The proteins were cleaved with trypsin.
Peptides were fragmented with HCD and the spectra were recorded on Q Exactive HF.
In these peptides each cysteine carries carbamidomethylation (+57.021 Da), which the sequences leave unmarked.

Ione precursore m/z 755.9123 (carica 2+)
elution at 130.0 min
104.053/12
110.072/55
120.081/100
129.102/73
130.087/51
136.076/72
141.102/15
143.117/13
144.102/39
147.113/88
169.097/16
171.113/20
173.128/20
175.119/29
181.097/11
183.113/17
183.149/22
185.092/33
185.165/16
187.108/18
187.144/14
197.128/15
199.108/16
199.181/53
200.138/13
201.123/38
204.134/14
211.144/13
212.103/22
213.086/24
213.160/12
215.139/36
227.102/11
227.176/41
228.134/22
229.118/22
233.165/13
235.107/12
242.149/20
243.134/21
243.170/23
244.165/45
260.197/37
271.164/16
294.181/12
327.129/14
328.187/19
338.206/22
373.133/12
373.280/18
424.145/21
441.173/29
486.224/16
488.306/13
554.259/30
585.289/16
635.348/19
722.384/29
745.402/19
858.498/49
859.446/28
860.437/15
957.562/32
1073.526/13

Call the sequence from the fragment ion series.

Taking the precursor at m/z 755.9123 with its charge of 2+, we get a neutral mass of 1509.810 Da.

y-ion series, C-terminus onward, starting at 19.018 (water plus a proton):
y1 147.113: +128.095 = K
y2 260.197: +113.084 = L/I
y3 373.280: +113.083 = L/I
y4 488.306: +115.026 = D
y6 745.402: +257.096 = a gap that fits C(+57.02) + P, or E + Q (order open)
y7 858.498: +113.096 = L/I
y8 957.562: +99.064 = V
Whole peptide (MH+) minus the last y ion: 553.26 = a stretch of undetermined residues

For the b series, read from the N-terminus and start from a proton (1.007):
b2 213.086: +212.079 = a gap that fits D + P (order open)
b3 327.129: +114.043 = N
b4 441.173: +114.044 = N
b5 554.259: +113.086 = L/I

Putting the steps together: (212.079 Da)NNLVL(257.096 Da)DLLK. This is not a full sequence. L stands for leucine or isoleucine, which have the same mass.

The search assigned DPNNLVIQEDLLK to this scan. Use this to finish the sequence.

Gap 212.079 -> DP (212.080)
Gap 257.096 -> QE (257.101)
The whole peptide comes to 1509.804 Da, against 1509.810 measured.

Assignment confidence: high, 99%
Peak labels: y_1-H2O = 129.102, y_1-NH3 = 130.087, y_1 = 147.113, a_2 = 185.092, b_2 = 213.086, y_2-NH3 = 243.170, y_2 = 260.197, b_3 = 327.129, QED internal = 373.133, y_3 = 373.280, b_4-NH3 = 424.145, b_4 = 441.173, y_4 = 488.306, b_5 = 554.259, y_6 = 745.402, y_7 = 858.498, y_8 = 957.562